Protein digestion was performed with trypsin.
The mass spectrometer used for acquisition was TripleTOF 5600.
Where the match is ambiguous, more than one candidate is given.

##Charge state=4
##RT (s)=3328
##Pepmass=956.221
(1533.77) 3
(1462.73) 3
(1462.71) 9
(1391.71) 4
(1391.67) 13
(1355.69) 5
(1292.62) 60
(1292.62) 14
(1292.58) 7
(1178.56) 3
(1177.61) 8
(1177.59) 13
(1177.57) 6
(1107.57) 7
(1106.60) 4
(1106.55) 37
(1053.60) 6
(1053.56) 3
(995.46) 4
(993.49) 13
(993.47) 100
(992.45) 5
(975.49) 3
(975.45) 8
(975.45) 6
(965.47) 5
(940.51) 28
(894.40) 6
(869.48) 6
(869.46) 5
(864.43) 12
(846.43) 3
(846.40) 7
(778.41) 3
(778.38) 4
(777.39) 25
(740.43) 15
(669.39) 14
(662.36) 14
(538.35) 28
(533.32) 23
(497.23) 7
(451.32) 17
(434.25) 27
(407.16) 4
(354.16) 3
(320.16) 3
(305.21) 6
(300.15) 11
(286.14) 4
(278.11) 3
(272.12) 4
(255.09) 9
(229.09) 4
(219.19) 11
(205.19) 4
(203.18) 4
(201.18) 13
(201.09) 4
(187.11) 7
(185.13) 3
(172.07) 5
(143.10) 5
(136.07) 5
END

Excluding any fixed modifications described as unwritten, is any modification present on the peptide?
Yes: an iTRAQ 8-plex tag on the N-terminus and an iTRAQ 8-plex tag on K31.

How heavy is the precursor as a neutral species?
That works out to 3820.855 Da: (m/z − 1.00728) × 4.

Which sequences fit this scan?
[iTRAQ8plex]-EVEDSELADVAAVSAGNNYEVGNMIAEAMSK[iTRAQ8plex] (99%)

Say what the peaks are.
136.07 (immonium Y), 172.07 (int GN), 185.13 (int LA), 187.11 (int VS), 201.09 (int AE), 229.09 (int NN), 272.12 (int AEA), 278.11 (int NY), 286.14 (int ADV), 300.15 (int LAD), 305.21 (whole tag), 407.16 (int NYE), 434.25 (b1), 451.32 (y1), 533.32 (b2), 538.35 (y2), 662.36 (b3), 669.39 (y3), 740.43 (y4), 777.39 (b4), 846.40 (b5-H2O), 864.43 (b5), 869.46 (y5), 940.51 (y6), 965.47 (a6), 975.45 (b6-H2O), 993.47 (b6), 1053.60 (y7), 1106.55 (b7), 1177.59 (b8), 1292.62 (b9), 1355.69 (y10), 1391.67 (b10), 1462.73 (b11), 1533.77 (b12)

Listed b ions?
b1, b2, b3, b4, b5, b6, b7, b8, b9, b10, b11 and b12.

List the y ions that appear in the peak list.
y1, y2, y3, y4, y5, y6, y7 and y10.

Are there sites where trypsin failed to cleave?
None present.